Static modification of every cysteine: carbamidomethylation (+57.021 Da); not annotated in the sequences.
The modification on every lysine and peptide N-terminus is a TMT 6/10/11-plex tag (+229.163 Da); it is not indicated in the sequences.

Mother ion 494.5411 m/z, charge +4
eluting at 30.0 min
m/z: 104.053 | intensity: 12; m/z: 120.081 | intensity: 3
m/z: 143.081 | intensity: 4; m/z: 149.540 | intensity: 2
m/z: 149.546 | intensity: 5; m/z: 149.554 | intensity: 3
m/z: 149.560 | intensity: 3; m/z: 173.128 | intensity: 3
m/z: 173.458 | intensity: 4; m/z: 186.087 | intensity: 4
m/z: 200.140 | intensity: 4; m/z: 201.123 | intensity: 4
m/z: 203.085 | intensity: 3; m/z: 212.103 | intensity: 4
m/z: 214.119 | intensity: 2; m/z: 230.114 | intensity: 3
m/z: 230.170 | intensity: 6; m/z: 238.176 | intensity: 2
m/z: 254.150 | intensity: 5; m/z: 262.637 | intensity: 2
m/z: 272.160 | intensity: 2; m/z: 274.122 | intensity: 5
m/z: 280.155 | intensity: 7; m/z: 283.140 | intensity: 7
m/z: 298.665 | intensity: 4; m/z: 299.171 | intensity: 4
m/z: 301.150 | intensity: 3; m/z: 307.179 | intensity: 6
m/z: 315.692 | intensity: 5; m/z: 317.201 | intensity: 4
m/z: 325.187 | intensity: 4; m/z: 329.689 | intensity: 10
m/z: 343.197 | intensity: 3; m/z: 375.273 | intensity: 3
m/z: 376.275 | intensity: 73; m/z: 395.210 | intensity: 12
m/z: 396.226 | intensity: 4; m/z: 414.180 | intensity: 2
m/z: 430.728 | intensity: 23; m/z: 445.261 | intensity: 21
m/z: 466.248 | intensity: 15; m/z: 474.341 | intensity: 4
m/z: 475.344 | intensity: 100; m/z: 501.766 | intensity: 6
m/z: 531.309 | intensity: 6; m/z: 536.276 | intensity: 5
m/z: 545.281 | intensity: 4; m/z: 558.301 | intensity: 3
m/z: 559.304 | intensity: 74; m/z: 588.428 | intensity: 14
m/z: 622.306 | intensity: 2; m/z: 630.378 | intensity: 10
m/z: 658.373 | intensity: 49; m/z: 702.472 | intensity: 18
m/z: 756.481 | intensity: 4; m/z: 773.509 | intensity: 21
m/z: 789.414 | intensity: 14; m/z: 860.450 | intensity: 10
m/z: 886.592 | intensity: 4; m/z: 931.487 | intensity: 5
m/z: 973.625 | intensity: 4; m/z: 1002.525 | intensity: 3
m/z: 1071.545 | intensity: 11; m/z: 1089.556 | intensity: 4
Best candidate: SQNVMAAASIANIVK
Confidence in the match: firm, 99%
Other candidates: none in contention
PTMs: only the fixed ones
Formula: C80[13C]8H153N21[15N]2O25S
Monoisotopic mass: 1974.1338 Da
Precursor error: +0.8 ppm
Share of listed intensity explained: 77%
Measured neutral mass: 1974.135 Da
Order taken from the database: none
Identified fragments:
m/z: 104.053 | intensity: 12 | ion: M immonium; m/z: 120.081 | intensity: 3 | ion: unknown
m/z: 143.081 | intensity: 4 | ion: internal AA; m/z: 149.540 | intensity: 2 | ion: unknown
m/z: 149.546 | intensity: 5 | ion: unknown; m/z: 149.554 | intensity: 3 | ion: unknown
m/z: 149.560 | intensity: 3 | ion: unknown; m/z: 173.128 | intensity: 3 | ion: internal SI-CO
m/z: 173.458 | intensity: 4 | ion: unknown; m/z: 186.087 | intensity: 4 | ion: internal AN
m/z: 200.140 | intensity: 4 | ion: unknown; m/z: 201.123 | intensity: 4 | ion: internal SI
m/z: 203.085 | intensity: 3 | ion: internal MA; m/z: 212.103 | intensity: 4 | ion: internal AAS-H2O
m/z: 214.119 | intensity: 2 | ion: internal NV; m/z: 230.114 | intensity: 3 | ion: internal AAS
m/z: 230.170 | intensity: 6 | ion: whole tag; m/z: 238.176 | intensity: 2 | ion: y2 2+
m/z: 254.150 | intensity: 5 | ion: internal ASI-H2O; m/z: 262.637 | intensity: 2 | ion: unknown
m/z: 272.160 | intensity: 2 | ion: internal ASI; m/z: 274.122 | intensity: 5 | ion: internal MAA
m/z: 280.155 | intensity: 7 | ion: unknown; m/z: 283.140 | intensity: 7 | ion: unknown
m/z: 298.665 | intensity: 4 | ion: unknown; m/z: 299.171 | intensity: 4 | ion: internal IAN
m/z: 301.150 | intensity: 3 | ion: internal AAAS; m/z: 307.179 | intensity: 6 | ion: unknown
m/z: 315.692 | intensity: 5 | ion: unknown; m/z: 317.201 | intensity: 4 | ion: b1
m/z: 325.187 | intensity: 4 | ion: unknown; m/z: 329.689 | intensity: 10 | ion: unknown
m/z: 343.197 | intensity: 3 | ion: internal AASI; m/z: 375.273 | intensity: 3 | ion: unknown
m/z: 376.275 | intensity: 73 | ion: y1; m/z: 395.210 | intensity: 12 | ion: unknown
m/z: 396.226 | intensity: 4 | ion: unknown; m/z: 414.180 | intensity: 2 | ion: unknown
m/z: 430.728 | intensity: 23 | ion: unknown; m/z: 445.261 | intensity: 21 | ion: b2
m/z: 466.248 | intensity: 15 | ion: unknown; m/z: 474.341 | intensity: 4 | ion: unknown
m/z: 475.344 | intensity: 100 | ion: y2; m/z: 501.766 | intensity: 6 | ion: unknown
m/z: 531.309 | intensity: 6 | ion: a3; m/z: 536.276 | intensity: 5 | ion: unknown
m/z: 545.281 | intensity: 4 | ion: unknown; m/z: 558.301 | intensity: 3 | ion: unknown
m/z: 559.304 | intensity: 74 | ion: b3; m/z: 588.428 | intensity: 14 | ion: y3
m/z: 622.306 | intensity: 2 | ion: unknown; m/z: 630.378 | intensity: 10 | ion: a4
m/z: 658.373 | intensity: 49 | ion: b4; m/z: 702.472 | intensity: 18 | ion: y4
m/z: 756.481 | intensity: 4 | ion: y5-NH3; m/z: 773.509 | intensity: 21 | ion: y5
m/z: 789.414 | intensity: 14 | ion: b5; m/z: 860.450 | intensity: 10 | ion: b6
m/z: 886.592 | intensity: 4 | ion: y6; m/z: 931.487 | intensity: 5 | ion: b7
m/z: 973.625 | intensity: 4 | ion: y7; m/z: 1002.525 | intensity: 3 | ion: b8
m/z: 1071.545 | intensity: 11 | ion: b9-H2O; m/z: 1089.556 | intensity: 4 | ion: b9

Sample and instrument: The material is from Homo sapiens. Conditions of this sample: material: sperm from semen; clinical group: normal. The protein sample was treated with trypsin for digestion. Instrument and fragmentation method: Orbitrap Fusion, HCD.